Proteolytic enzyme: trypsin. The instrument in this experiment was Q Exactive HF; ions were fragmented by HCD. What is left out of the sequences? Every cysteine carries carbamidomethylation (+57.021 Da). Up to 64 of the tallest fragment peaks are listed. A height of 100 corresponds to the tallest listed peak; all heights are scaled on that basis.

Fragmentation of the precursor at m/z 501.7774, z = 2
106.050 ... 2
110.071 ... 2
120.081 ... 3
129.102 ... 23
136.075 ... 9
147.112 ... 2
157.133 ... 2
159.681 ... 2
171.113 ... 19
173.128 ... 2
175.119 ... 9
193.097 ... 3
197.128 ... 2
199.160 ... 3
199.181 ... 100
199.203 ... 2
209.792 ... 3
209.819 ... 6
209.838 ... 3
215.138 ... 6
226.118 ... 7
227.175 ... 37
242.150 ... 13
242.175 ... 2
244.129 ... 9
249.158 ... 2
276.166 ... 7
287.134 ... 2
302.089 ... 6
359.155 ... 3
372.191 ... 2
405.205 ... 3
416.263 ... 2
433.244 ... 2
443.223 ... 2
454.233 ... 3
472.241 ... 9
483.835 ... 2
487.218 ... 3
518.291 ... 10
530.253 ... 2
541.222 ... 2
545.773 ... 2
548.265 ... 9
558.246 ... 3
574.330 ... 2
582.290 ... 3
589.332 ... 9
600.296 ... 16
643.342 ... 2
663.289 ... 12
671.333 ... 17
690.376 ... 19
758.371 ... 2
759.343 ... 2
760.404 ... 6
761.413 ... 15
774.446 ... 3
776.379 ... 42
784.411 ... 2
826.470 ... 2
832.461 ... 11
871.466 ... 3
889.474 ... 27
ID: LILDDKQAS
ID confidence: high
Could also be: nothing close
Modified residues: none | Chemical formula: C43H75N11O16 | Calculated mass: 1001.5393 Da | Intensity explained: 50% | Backbone bonds with an ion: 7 of 8 | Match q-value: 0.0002 | Source protein: ATP-dependent Clp protease ATP-binding subunit ClpX (clpX, A0A3Q8CM39) | Protein positions: 407-415 | Protein's organism: Liquorilactobacillus hordei | Neutral mass: 1001.540 Da
Matched peaks: y1 = 106.050, y4 = 433.244, y5 = 548.265, y6 = 663.289, y7 = 776.379, y8 = 889.474, b2 = 227.175, b7 = 826.470, y3-H2O = 287.134, y5-H2O = 530.253, y7-H2O = 758.371, y7-NH3 = 759.343, y8-H2O = 871.466, a2 = 199.181, internal DK = 244.129, internal DDK = 359.155, internal DKQ = 372.191, internal DKQA = 443.223, internal LDDK = 472.241, internal DDKQ = 487.218